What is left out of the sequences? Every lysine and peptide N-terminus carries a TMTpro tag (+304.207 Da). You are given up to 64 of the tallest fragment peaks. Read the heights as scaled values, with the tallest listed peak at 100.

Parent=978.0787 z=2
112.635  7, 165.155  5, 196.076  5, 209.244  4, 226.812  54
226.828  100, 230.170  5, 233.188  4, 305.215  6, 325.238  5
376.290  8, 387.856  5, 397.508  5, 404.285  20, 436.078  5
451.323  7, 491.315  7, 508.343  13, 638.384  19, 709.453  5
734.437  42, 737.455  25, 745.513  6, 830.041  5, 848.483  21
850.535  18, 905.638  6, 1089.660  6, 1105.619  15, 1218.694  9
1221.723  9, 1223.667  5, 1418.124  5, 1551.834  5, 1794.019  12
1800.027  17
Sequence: VSFVIGTVNPEGK
Posterior probability: 0.99
Modifications: only the fixed ones; Explained intensity: 47%; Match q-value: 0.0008; Protein match: Cell division protein FtsA (ftsA, Q6MIG8); Protein's organism: Bdellovibrio bacteriovorus
Fragment matches: 451.323 y1 | 508.343 y2 | 734.437 y4 | 848.483 y5 | 1105.619 y8 | 1218.694 y9 | 404.285 b1 | 491.315 b2 | 638.384 b3 | 737.455 b4 | 850.535 b5 | 1221.723 b9 | 1089.660 b8-H2O | 376.290 a1 | 709.453 a4 | 305.215 whole tag

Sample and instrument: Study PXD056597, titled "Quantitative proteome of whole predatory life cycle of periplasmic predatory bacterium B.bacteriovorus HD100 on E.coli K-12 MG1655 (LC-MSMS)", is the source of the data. Sampled organism(s): Bdellovibrio bacteriovorus HD100. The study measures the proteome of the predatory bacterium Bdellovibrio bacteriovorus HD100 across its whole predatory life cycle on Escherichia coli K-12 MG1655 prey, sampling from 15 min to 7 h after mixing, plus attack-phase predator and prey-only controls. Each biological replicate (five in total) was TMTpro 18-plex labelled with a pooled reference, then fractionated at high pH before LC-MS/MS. The protease here was trypsin. Acquisition was done on Orbitrap Fusion Lumos.